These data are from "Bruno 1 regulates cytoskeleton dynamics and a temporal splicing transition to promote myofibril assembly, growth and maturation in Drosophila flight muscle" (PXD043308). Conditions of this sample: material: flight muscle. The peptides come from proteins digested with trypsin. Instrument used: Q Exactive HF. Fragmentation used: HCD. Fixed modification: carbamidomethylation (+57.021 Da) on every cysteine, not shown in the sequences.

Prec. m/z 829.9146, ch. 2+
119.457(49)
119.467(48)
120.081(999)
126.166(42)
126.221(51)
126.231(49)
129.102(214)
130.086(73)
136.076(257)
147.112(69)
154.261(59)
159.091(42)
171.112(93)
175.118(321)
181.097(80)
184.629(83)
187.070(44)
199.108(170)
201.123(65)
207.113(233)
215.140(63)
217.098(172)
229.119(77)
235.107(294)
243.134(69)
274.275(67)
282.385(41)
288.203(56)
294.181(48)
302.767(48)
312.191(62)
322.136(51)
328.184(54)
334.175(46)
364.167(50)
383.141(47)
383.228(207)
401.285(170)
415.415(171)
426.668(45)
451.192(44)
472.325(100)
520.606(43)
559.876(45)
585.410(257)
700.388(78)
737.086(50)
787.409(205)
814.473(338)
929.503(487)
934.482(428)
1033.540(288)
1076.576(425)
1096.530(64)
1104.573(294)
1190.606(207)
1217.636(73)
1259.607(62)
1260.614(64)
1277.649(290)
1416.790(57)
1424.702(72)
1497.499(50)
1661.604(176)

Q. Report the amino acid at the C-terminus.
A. R (arginine).

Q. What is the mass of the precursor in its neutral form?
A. 1657.815 Da, the result of (m/z minus 1.00728) times 2.

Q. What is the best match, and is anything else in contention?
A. FSFSNFDNDIALLR
P(correct): 99%

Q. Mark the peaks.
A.
mz,ion
175.12,y1
288.20,y2
401.29,y3
472.33,y4
585.41,y5
814.47,y7
929.50,y8
1076.58,y9
1190.61,y10
1277.65,y11
1424.70,y12
235.11,b2
1260.61,y11-NH3
217.10,b2-H2O
364.17,b3-H2O
451.19,b4-H2O
207.11,a2
201.12,internal DI-CO
229.12,internal DI
120.08,immonium F

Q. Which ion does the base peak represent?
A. The signal at m/z 120.081 is annotated immonium F: the immonium ion of phenylalanine.

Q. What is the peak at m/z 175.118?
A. You are looking at y1 at m/z 175.118, which corresponds to the last residue (R), charge 1+.

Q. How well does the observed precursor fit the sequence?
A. Error in ppm: +2.8 (calculated m/z 829.9123).